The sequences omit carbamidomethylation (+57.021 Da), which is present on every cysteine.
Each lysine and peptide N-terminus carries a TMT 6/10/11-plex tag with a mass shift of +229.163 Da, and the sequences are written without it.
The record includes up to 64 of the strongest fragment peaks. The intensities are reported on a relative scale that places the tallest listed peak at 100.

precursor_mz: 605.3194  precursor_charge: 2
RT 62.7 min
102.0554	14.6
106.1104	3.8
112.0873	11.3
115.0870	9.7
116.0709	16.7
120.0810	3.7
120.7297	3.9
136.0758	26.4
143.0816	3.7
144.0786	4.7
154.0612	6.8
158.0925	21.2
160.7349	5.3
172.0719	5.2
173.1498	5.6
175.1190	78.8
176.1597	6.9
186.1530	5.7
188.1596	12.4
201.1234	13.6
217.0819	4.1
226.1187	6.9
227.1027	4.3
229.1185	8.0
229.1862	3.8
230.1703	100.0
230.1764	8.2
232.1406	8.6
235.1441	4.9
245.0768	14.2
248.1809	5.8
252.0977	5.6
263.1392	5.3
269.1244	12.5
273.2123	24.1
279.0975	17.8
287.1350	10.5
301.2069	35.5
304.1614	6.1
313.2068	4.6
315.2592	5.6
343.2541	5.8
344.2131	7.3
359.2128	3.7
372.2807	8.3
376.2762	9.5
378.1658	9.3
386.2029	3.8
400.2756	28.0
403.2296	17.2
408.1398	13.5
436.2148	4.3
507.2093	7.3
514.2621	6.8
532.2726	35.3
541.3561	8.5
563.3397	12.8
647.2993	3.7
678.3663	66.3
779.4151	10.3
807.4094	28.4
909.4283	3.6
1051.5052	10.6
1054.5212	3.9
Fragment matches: Imm-E at 102.0554; Imm-R-17 at 112.0873; Imm-Y at 136.0758; y1-17 at 158.0925; y1 at 175.1190; EV-28 internal at 201.1234; DE-28 internal at 217.0819; EV internal at 229.1185; cleaved tag at 230.1703; VY-28 internal at 235.1441; DE internal at 245.0768; VY internal at 263.1392; a1 at 273.2123; YD internal at 279.0975; y2-17 at 287.1350; b1 at 301.2069; y2 at 304.1614; a2 at 372.2807; VYD internal at 378.1658; y3-17 at 386.2029; b2 at 400.2756; y3 at 403.2296; YDE internal at 408.1398; VYDE internal at 507.2093; y4-18 at 514.2621; y4 at 532.2726; b3 at 563.3397; y5 at 647.2993; b4 at 678.3663; a5 at 779.4151; b5 at 807.4094; y7 at 909.4283
Sequence: AVYDEVER
ID confidence: very strong
PTMs: only the fixed ones; Precursor mass error: +0.2 ppm; Intensity explained: 75%; Bonds covered: 7 of 7; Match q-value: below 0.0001; Taxon: Drosophila melanogaster; Precursor neutral mass: 1208.624 Da; Residues the ladder does not order: none

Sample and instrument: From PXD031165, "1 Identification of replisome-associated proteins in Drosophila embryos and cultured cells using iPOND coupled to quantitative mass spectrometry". Species: Drosophila melanogaster. Recorded for this sample: material: whole embryos; time: 3-5 h after egg laying (post-MZT); extract: iPOND streptavidin pull-down of EdU-labelled nascent chromatin; multiplexed conditions: EdU pulse and thymidine chase replicates. The protein sample was treated with trypsin for digestion. The data were collected using HCD fragmentation.